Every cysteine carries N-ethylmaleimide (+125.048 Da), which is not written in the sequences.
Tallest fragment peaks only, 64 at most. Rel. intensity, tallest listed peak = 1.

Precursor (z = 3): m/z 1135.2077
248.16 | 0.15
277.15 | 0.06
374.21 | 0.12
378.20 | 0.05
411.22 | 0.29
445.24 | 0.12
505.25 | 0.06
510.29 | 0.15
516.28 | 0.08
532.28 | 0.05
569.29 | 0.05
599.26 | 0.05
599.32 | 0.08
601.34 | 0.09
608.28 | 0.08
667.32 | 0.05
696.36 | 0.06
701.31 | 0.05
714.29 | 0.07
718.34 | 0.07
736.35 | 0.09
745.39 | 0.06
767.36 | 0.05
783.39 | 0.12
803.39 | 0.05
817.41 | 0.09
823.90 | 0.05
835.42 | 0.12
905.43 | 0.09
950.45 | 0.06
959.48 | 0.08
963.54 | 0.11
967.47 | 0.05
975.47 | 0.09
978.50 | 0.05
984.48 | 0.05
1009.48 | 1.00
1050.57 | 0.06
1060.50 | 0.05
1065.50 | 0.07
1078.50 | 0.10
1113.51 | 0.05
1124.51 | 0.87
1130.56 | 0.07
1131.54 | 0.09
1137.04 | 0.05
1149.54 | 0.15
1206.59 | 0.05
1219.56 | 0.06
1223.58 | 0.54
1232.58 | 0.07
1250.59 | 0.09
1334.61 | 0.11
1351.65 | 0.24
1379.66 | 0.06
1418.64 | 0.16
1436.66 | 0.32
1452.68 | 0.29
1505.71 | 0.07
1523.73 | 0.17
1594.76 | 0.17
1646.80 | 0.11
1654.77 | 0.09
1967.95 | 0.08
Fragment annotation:
  248.16 y2
  277.15 b2
  374.21 internal PLY
  378.20 b3
  411.22 y3
  445.24 internal PLYA
  505.25 y9++
  510.29 y4
  516.28 internal PLYAA
  532.28 b5-H2O
  599.26 internal PESGEV
  667.32 y12-H2O++
  696.36 y6
  718.34 b7-H2O
  736.35 b7
  783.39 y7
  817.41 b8-H2O
  835.42 b8
  950.45 b9
  975.47 y18-H2O++
  984.48 y18++
  1009.48 y9
  1060.50 b10-H2O
  1078.50 b10
  1124.51 y10
  1131.54 b11-H2O
  1149.54 b11
  1223.58 y11
  1232.58 b12-H2O
  1250.59 b12
  1351.65 y12
  1418.64 b14-H2O
  1436.66 b14
  1452.68 y13
  1505.71 y14-H2O
  1523.73 y14
  1594.76 y15
  1646.80 b16
  1967.95 y18
Call: IYTATGEVDQATGEPLYAATQVDPESGEVYTK
Probability correct: 99%
Calculated mass: 3402.5991 Da
Precursor mass error: +0.6 ppm
Matched intensity: 80%
Source protein: Protein 4.1 homolog (cora, Q9V8R9)
Position in protein: 1191-1222
Organism: Drosophila melanogaster
Measured neutral mass: 3402.601 Da
Residues whose order the peaks leave open: I1-Y2, A4-E7, G13-E14, P15-L16, P24-E25, G27-E28, T31-K32

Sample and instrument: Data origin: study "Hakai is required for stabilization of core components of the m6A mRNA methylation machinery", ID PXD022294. Sample source (organism): Drosophila melanogaster. Conditions of this sample: strain: S2R+; material: cells; genotype: control knockdown (lacZ dsRNA). Protease: trypsin. Acquisition details: instrument Q Exactive Plus, fragmentation HCD.